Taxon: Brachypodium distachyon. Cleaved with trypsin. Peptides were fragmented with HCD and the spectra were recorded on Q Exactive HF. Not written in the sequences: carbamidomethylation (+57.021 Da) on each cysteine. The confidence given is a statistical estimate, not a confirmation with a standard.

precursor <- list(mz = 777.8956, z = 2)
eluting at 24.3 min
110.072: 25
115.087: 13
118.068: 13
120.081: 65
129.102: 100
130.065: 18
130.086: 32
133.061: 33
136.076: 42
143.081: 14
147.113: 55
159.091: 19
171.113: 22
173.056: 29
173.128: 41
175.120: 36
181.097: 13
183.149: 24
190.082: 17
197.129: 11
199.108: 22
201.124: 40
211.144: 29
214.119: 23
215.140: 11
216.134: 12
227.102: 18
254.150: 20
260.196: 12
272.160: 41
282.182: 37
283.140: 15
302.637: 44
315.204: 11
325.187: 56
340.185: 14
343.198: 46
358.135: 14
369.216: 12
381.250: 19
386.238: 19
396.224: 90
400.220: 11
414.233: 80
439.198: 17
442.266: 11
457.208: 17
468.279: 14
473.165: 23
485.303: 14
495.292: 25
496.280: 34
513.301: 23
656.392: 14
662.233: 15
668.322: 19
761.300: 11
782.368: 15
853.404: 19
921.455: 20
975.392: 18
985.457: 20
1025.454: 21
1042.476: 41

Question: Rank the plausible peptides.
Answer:
1) SLAAAVPLAVDGDNAGN (0.99)

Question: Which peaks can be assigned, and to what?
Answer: 396.22 -> b5-18; 414.23 -> b5; 325.19 -> b4-18; 343.20 -> b4; 173.13 -> a2; 272.16 -> b3; 1042.48 -> y11; 201.12 -> b2; 282.18 -> PLA internal; 133.06 -> y1; 173.06 -> y2-17; 495.29 -> b6-18; 214.12 -> AAA internal; 473.17 -> y5-17; 513.30 -> b6; 1025.45 -> y11-17; 254.15 -> b3-18; 381.25 -> AVPL internal; 386.24 -> a5; 190.08 -> y2; 662.23 -> y7; 485.30 -> a6; 358.14 -> y4-17; 761.30 -> y8; 315.20 -> a4

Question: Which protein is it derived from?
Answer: Sucrose synthase (LOC100840503, I1H037), residues 792 to 808.